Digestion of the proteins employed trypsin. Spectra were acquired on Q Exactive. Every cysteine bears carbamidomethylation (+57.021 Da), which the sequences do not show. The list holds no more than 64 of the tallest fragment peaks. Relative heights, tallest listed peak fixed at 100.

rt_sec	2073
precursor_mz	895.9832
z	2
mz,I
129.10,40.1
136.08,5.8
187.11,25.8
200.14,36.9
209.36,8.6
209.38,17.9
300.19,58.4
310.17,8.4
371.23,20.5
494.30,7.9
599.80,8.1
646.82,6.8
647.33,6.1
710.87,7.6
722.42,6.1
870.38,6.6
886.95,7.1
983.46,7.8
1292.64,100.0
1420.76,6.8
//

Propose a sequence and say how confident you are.
SVIAKPTNEEEVALYK
Confidence in the match: 99%
Also possible: none

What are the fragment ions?
y1-H2O = 129.10; imm(Y) = 136.08; b2 = 187.11; internal AK = 200.14; b3 = 300.19; y2 = 310.17; b4 = 371.23; y4 = 494.30; b11(2+) = 599.80; y11(2+) = 646.82; y12(2+) = 710.87; y6 = 722.42; y11 = 1292.64

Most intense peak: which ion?
m/z 1292.64: y11, the last 11 residues (PTNEEEVALYK), charge 1+.